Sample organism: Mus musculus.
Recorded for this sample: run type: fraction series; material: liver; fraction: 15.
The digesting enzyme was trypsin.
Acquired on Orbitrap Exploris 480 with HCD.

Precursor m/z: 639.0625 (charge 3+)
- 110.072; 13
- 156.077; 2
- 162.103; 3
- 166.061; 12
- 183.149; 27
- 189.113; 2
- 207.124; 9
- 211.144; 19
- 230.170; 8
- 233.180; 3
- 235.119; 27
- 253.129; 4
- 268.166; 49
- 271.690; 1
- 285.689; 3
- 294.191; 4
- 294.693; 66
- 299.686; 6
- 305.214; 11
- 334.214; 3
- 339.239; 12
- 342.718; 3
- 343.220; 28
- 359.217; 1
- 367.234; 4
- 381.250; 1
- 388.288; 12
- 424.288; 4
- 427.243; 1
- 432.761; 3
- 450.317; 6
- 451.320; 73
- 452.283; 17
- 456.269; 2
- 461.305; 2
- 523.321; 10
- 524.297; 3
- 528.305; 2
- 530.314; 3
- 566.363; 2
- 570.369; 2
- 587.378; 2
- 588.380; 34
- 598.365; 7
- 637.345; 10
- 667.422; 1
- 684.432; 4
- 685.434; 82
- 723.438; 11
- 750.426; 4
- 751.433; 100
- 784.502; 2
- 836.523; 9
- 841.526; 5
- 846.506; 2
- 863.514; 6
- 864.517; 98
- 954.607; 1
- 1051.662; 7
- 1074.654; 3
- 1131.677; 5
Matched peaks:
* 451.32 = y1
* 588.38 = y2
* 294.69 = y2++
* 685.43 = y3
* 343.22 = y3++
* 784.50 = y4
* 841.53 = y5
* 954.61 = y6
* 1051.66 = y7
* 452.28 = b1
* 523.32 = b2
* 751.43 = b4
* 864.52 = b5
* 1074.65 = b7
* 1131.68 = b8
* 570.37 = y2-H2O
* 667.42 = y3-H2O
* 846.51 = b5-H2O
* 424.29 = a1
* 723.44 = a4
* 836.52 = a5
* 183.15 = int(LP-CO)
* 207.12 = int(PH-CO)
* 211.14 = int(LP)
* 235.12 = int(PH)
* 268.17 = int(PLG)
* 367.23 = int(PLGV)
* 381.25 = int(LPLG)
* 110.07 = immonium H
* 305.21 = cleaved tag
Peptide candidates: {"[+304.2071]-FADILPLGVPHK[+304.2071]": 0.99}
Modifications: a TMTpro tag on the N-terminus and a TMTpro tag on K12
Precursor mass error: +3.6 ppm
Backbone bonds with an ion: 10 of 11
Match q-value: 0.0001
From protein: Cytochrome P450 (Cyp2d22, Q9JKY7)
Protein's organism: Mus musculus
Measured neutral mass: 1914.166 Da
Order not fixed by the main ion series: D3-I4